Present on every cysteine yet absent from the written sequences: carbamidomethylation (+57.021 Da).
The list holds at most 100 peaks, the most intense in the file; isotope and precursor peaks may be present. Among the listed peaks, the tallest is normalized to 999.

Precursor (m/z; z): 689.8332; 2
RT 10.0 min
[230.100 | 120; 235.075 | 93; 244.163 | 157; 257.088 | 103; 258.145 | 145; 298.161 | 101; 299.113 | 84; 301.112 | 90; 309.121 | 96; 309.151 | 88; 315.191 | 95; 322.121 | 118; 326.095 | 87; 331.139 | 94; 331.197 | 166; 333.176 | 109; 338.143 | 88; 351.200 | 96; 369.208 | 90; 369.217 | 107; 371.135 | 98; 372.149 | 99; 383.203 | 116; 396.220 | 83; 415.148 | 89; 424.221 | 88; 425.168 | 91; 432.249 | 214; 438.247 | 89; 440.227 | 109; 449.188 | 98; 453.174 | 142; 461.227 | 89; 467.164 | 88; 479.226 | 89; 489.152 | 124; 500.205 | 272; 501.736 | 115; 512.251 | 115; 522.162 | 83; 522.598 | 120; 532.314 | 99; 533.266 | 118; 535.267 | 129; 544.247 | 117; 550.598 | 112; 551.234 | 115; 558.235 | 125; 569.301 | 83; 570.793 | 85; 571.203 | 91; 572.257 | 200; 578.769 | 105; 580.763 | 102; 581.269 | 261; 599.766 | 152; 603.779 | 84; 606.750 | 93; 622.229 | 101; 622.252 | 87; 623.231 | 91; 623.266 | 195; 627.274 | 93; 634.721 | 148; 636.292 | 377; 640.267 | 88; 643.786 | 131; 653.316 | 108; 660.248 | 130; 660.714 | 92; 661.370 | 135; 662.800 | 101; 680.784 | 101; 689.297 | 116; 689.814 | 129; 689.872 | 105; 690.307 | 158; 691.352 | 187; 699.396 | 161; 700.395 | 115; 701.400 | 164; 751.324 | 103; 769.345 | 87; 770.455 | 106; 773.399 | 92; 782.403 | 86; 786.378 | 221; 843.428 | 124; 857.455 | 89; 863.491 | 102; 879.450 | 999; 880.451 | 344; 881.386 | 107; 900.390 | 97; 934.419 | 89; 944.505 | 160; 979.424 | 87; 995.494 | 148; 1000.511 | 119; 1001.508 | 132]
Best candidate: GAAGGADPPTQPDPK - 90%
Formula: C58H91N17O22
Monoisotopic mass: 1377.6525 Da
Error: -0.4 ppm
Intensity explained: 18%
Bonds covered: 4 of 14
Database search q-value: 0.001
Organism: Mus musculus
Precursor neutral mass: 1377.652 Da
Explained peaks:
- 879.450: y8
- 880.451: y8 M+1
- 500.205: b7
- 581.269: y12-18^2+
- 244.163: y2
- 533.266: y10^2+
- 440.227: y8^2+
- 782.403: y7

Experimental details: This one is from Mus musculus. The sample: material: spleen macrophages; health: beta-thalassemia; genotype: Hbbth3/+ (heterozygous beta1/beta2 globin deletion). Proteins were subjected to digestion with trypsin. Mass spectrometer: timsTOF Pro 2.